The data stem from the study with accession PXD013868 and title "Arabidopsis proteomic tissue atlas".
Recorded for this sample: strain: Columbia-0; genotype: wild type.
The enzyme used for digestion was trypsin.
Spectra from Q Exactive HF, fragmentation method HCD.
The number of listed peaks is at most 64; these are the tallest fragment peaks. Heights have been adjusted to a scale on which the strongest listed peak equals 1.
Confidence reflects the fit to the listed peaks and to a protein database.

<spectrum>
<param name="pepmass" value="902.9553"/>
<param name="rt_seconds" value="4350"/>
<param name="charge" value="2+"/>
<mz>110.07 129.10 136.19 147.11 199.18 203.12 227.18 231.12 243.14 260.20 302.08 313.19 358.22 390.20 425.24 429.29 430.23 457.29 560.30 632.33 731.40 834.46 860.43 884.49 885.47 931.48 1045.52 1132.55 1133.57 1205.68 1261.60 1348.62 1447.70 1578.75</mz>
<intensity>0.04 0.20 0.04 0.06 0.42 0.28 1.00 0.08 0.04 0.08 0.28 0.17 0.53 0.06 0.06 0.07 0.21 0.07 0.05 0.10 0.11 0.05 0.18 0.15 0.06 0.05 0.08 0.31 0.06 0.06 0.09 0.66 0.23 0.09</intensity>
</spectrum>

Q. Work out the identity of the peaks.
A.
147.11 y1 +K
260.20 y2 +L
632.33 y5 +NEE
731.40 y6 +V
860.43 y7 +E
931.48 y8 +A
1045.52 y9 +N
1132.55 y10 +S
1261.60 y11 +E
1348.62 y12 +S
1447.70 y13 +V
1578.75 y14 +M
227.18 b2 +LI
358.22 b3 +M
457.29 b4 +V
129.10 y1-H2O
199.18 a2
429.29 a4
203.12 int MV-CO
231.12 int MV
243.14 int EL

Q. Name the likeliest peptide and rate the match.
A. LIMVSESNAEVNEELK
Probability: 99%

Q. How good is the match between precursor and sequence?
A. Calculation gives m/z 902.9535, hence an error of +2.0 ppm.

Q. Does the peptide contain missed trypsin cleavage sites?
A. Zero.